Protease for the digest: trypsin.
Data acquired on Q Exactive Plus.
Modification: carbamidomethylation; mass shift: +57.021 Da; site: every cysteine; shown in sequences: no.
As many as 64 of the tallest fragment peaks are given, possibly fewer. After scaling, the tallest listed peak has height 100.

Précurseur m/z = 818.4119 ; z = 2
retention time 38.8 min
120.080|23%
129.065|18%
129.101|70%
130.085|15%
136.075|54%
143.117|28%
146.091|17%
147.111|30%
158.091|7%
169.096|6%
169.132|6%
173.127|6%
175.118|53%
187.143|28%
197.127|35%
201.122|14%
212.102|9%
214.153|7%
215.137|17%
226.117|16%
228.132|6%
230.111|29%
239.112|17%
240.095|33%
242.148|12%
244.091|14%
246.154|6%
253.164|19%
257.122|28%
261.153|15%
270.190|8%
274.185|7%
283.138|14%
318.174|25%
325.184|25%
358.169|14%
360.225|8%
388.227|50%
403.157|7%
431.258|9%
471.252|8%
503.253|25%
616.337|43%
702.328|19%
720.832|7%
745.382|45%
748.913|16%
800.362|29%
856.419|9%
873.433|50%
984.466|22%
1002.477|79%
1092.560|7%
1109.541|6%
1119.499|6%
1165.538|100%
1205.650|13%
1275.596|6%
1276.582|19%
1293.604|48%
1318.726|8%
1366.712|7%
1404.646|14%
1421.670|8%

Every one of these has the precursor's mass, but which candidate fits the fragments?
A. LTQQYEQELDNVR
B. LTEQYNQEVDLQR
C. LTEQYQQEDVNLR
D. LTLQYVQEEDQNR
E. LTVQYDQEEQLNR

A = LTQQYEQELDNVR. Matching b and y ions: 12 for A, 3 for B, 6 for C, 3 for D and 3 for E.

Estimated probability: 90%
Identified fragments: [(175.118, "y1"), (274.185, "y2"), (388.227, "y3"), (503.253, "y4"), (616.337, "y5"), (745.382, "y6"), (873.433, "y7"), (1002.477, "y8"), (1165.538, "y9"), (1293.604, "y10"), (215.137, "b2"), (471.252, "b4"), (158.091, "y1-NH3"), (984.466, "y8-H2O"), (1275.596, "y10-H2O"), (1276.582, "y10-NH3"), (702.328, "y11-H2O++"), (197.127, "b2-H2O"), (325.184, "b3-H2O"), (187.143, "a2"), (212.102, "int(TQ-H2O)"), (230.111, "int(TQ)"), (257.122, "int(QQ)"), (358.169, "int(TQQ)"), (136.075, "Imm-Y")]